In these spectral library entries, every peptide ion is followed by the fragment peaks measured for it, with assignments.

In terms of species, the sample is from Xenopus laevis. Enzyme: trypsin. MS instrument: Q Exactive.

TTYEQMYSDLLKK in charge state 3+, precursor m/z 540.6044
112.076 = 76
115.086 = 52
116.070 = 43
119.049 = 88
120.081 = 715
127.086 = 21
129.065 = 69
129.102 = 1000 [y1-18]
130.049 = 19
130.086 = 536 [y1-17]
133.043 = 39
136.076 = 879 [imm Y]
139.086 = 21
141.065 = 49
141.102 = 45
143.117 = 26
147.113 = 269 [y1]
157.097 = 137
157.109 = 19
157.133 = 46
167.081 = 48
169.133 = 20
171.076 = 27
171.149 = 109
173.128 = 68
175.106 = 150 [a2]
175.121 = 81
176.107 = 55
183.112 = 48
183.149 = 366
185.092 = 51 [b2-18]
185.165 = 80
187.107 = 20
195.088 = 20
197.128 = 55
199.107 = 143
199.144 = 53
199.180 = 22
201.123 = 117
202.085 = 51
203.102 = 68 [b2]
203.118 = 21
207.113 = 85
209.091 = 27
211.144 = 241
212.103 = 21
213.087 = 21
213.159 = 26
215.138 = 47
216.098 = 19
217.080 = 20
218.150 = 24
219.149 = 51
223.107 = 19
225.097 = 41
226.119 = 119
227.102 = 334
229.117 = 69
237.121 = 88
240.097 = 52
242.186 = 53
244.128 = 28
247.144 = 26
251.149 = 25
257.197 = 39 [y2-18]
262.117 = 43
265.118 = 141
267.114 = 20
275.207 = 117 [y2]
276.133 = 22
292.163 = 24
293.112 = 74
310.211 = 42
316.149 = 97 [SDL internal]
326.169 = 102
351.186 = 20
370.198 = 23
418.221 = 24
421.170 = 56 [YEQ internal]
429.235 = 22 [SDLL internal]
454.226 = 20
457.241 = 22
501.376 = 64 [y4]
525.302 = 26
560.298 = 22
593.313 = 23
616.395 = 25 [y5]
654.350 = 24
694.365 = 20
703.429 = 87 [y6]
722.355 = 169
753.416 = 22
808.448 = 24
819.400 = 21
835.441 = 153
866.493 = 60 [y7]
997.536 = 46 [y8]
998.522 = 22
1061.536 = 24
1062.527 = 25
Estimated confidence: very high, 99%

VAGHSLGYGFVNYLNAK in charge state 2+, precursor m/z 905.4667
126.055 = 50
127.087 = 96
129.066 = 114
129.102 = 1000 [y1-18]
130.086 = 285 [y1-17]
133.043 = 99
133.086 = 163
136.076 = 978 [imm Y]
138.055 = 126
143.118 = 83 [a2]
147.113 = 364 [y1]
155.081 = 94
158.092 = 129
159.091 = 97
160.043 = 156
164.118 = 226
167.083 = 57
167.093 = 379
169.060 = 80
169.097 = 82
169.133 = 92
171.113 = 127 [b2]
173.128 = 130
175.119 = 276
178.052 = 365
181.097 = 105
183.112 = 80
183.149 = 95
185.093 = 80
186.088 = 152
192.113 = 80
195.088 = 308
195.113 = 79
197.128 = 148
201.123 = 134 [y2-17]
210.025 = 259
212.103 = 115
214.119 = 95
218.150 = 315 [y2]
225.098 = 168
226.119 = 141
228.134 = 155 [b3]
235.155 = 89
238.128 = 110
239.113 = 108
240.134 = 118
242.149 = 81
249.160 = 77
250.119 = 128
252.035 = 125
253.177 = 104
254.159 = 101
263.149 = 113
264.109 = 137 [GHS-18 internal]
266.124 = 127 [AGH internal]
270.144 = 96
276.134 = 82
278.113 = 198 [GYG internal]
282.120 = 193 [GHS internal]
283.143 = 98
285.155 = 101
289.097 = 89
292.129 = 89
297.155 = 80
315.166 = 253 [y3-17]
332.194 = 335 [y3]
335.142 = 95
337.198 = 404 [a4]
353.152 = 73
365.192 = 264 [b4]
369.188 = 104
377.187 = 99
391.197 = 148 [NYL internal]
424.231 = 82 [a5]
434.212 = 200 [b5-18]
445.279 = 279 [y4]
448.227 = 115
452.224 = 258 [b5]
461.220 = 84
466.241 = 112
519.301 = 113
547.297 = 135 [b6-18]
565.309 = 113 [b6]
604.320 = 101 [b7-18]
608.342 = 167 [y5]
622.325 = 96 [b7]
722.386 = 202 [y6]
767.386 = 72 [b8-18]
785.386 = 95 [b8]
821.441 = 87 [y7]
890.419 = 83
918.415 = 124
919.431 = 125
989.483 = 144 [b10]
1025.546 = 182 [y9]
1188.600 = 122 [y10]
1202.596 = 115 [b12]
1245.622 = 244 [y11]
1358.703 = 117 [y12]
1445.731 = 114 [y13]
Estimated confidence: very high, 99%

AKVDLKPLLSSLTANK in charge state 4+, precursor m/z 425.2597
120.081 = 91
123.080 = 13
125.107 = 12
127.086 = 13
129.066 = 12
129.102 = 1000 [y1-18]
130.086 = 103 [y1-17]
133.060 = 11
136.076 = 49
141.065 = 11
145.097 = 44
147.113 = 153 [y1]
155.118 = 39
169.060 = 12
171.111 = 13
173.092 = 45
173.129 = 77
175.119 = 46
183.113 = 19 [b2-17]
183.149 = 182
186.088 = 15
187.107 = 17
197.129 = 20
197.165 = 18
198.124 = 10
199.181 = 20
200.140 = 102 [b2]
201.123 = 61
207.112 = 20
209.092 = 59
210.024 = 12
211.144 = 144
215.101 = 11
224.140 = 15
226.119 = 134
228.171 = 10
242.186 = 14
243.145 = 23 [y2-18]
244.130 = 100 [y2-17]
256.166 = 25
261.156 = 209 [y2]
281.197 = 52 [b3-18]
285.136 = 12
287.135 = 12 [TAN internal]
293.225 = 12
297.155 = 25
299.208 = 42 [b3]
310.595 = 10
324.228 = 23 [PLL internal]
328.184 = 10 [VDL internal]
332.192 = 110 [y3]
339.238 = 22 [LKP internal]
353.179 = 14
354.156 = 11
371.191 = 12
393.250 = 14
414.234 = 65 [b4]
415.229 = 10 [y4-18]
433.240 = 256 [y4]
443.225 = 20
452.326 = 15 [LKPL internal]
455.252 = 16
456.283 = 15 [b13^3]
463.750 = 13
471.819 = 12
484.275 = 17
488.305 = 12
527.319 = 60 [b5]
528.315 = 49 [y5-18]
546.325 = 47 [y5]
570.345 = 13
634.356 = 14
789.435 = 23
815.465 = 11 [y8-18]
Estimated confidence: very high, 99%

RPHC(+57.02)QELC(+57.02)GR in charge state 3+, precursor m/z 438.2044
95.061 = 83
97.012 = 197
98.985 = 100
110.072 = 484 [imm H]
129.102 = 108
133.043 = 463 [imm C(cam)]
142.532 = 88
155.093 = 112
158.093 = 113 [y1-17]
175.119 = 107 [y1]
178.053 = 143
195.113 = 159
232.140 = 128 [y2]
254.161 = 1000 [b2]
286.950 = 99
292.090 = 88
361.841 = 104
373.210 = 469 [b3-18]
375.145 = 114 [y3-17]
391.222 = 153 [b3]
392.170 = 499 [y3]
505.255 = 411 [y4]
543.139 = 97
594.437 = 91
634.294 = 116 [y5]
727.328 = 115
952.661 = 96
Estimated confidence: very high, 99%

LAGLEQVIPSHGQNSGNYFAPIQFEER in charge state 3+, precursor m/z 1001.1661
210.025 = 87
211.144 = 64 [IP internal]
215.140 = 50 [LE-28 internal]
228.134 = 57 [QV internal]
240.098 = 122 [EQ-18 internal]
242.150 = 405 [b3]
243.134 = 56 [LE internal]
258.108 = 125 [EQ internal]
287.146 = 33
296.196 = 33
300.155 = 91 [GLE internal]
304.164 = 190 [y2]
308.161 = 48
310.114 = 45
310.213 = 38 [VIP internal]
311.170 = 40
324.191 = 37
325.187 = 32
326.172 = 38
327.239 = 152 [a4]
331.174 = 32
339.166 = 123 [EQV-18 internal]
339.203 = 102 [PIQ internal]
341.217 = 61 [QVI internal]
353.181 = 71 [LEQ-18 internal]
355.234 = 52 [b4]
357.177 = 74 [EQV internal]
365.218 = 30
371.193 = 129 [LEQ internal]
375.201 = 36
396.193 = 31
407.156 = 33
424.255 = 35
425.240 = 32
428.213 = 41 [GLEQ internal]
433.201 = 50 [y3]
435.231 = 32
438.270 = 31 [QVIP internal]
439.259 = 41
450.233 = 33
452.250 = 109
456.284 = 40 [a5]
458.273 = 33
466.265 = 48 [b5-18]
470.263 = 42 [LEQV internal]
472.291 = 72
483.268 = 45
484.277 = 47 [b5]
507.226 = 89
527.283 = 46
538.324 = 32
567.312 = 40
580.270 = 146 [y4]
598.321 = 68
604.250 = 32
612.333 = 43 [b6]
621.272 = 68 [PSHGQN internal]
666.385 = 35
683.404 = 33 [a7]
690.319 = 71 [y5-18]
691.301 = 64 [y5-17]
708.324 = 181 [y5]
711.407 = 90 [b7]
765.321 = 39
792.466 = 50
821.414 = 73 [y6]
822.406 = 36
862.347 = 31
879.367 = 116
901.440 = 75 [y7-17]
918.467 = 1000 [y7]
962.436 = 37
963.440 = 45
964.448 = 45
971.492 = 32 [y8-18]
972.481 = 45 [y8-17]
989.504 = 489 [y8]
992.458 = 39
997.452 = 56 [y17^2]
1014.438 = 38
1025.408 = 46
1042.424 = 103
1080.990 = 38 [y19-17^2]
1089.509 = 84 [y19^2]
1136.573 = 344 [y9]
1146.553 = 79
1155.515 = 42
1172.484 = 30
1189.501 = 75
1243.509 = 38
1260.528 = 111
1299.632 = 124 [y10]
1413.680 = 55 [y11]
1458.739 = 81
1470.703 = 98 [y12]
1557.738 = 84 [y13]
1655.760 = 32
1671.781 = 70 [y14]
1856.860 = 121 [y16]
2177.978 = 49 [y19]
Estimated confidence: very high, 99%